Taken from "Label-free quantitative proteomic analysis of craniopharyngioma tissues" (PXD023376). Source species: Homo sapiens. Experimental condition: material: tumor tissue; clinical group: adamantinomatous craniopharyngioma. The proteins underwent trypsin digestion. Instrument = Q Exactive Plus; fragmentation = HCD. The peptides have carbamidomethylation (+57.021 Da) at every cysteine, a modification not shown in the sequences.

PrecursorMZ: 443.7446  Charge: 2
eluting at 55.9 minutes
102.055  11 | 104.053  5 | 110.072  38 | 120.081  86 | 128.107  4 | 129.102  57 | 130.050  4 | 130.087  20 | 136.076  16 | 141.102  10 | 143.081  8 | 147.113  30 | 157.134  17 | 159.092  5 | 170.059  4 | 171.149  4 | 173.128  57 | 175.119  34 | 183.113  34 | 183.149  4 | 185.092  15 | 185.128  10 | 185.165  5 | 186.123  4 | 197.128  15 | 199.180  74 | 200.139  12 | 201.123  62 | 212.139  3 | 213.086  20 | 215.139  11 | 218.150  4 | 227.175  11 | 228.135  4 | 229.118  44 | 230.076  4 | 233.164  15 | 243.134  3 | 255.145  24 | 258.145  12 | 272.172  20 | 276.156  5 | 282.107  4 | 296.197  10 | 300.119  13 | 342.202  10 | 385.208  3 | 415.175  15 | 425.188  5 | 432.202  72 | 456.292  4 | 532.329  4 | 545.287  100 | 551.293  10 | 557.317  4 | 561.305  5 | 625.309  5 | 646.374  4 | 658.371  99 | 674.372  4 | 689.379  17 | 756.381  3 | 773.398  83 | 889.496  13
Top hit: LDIICPR
Certainty: tentative
Alternative assignments: LDLLCPR (tentative)
Measured neutral mass: 885.475 Da
Marked peaks under the best match: 175.119: y1, 199.180: internal-II-CO, 201.123: a2, 227.175: internal-II, 229.118: b2, 255.145: y2-NH3, 272.172: y2, 342.202: b3, 415.175: y3-NH3, 432.202: y3, 545.287: y4, 658.371: y5, 773.398: y6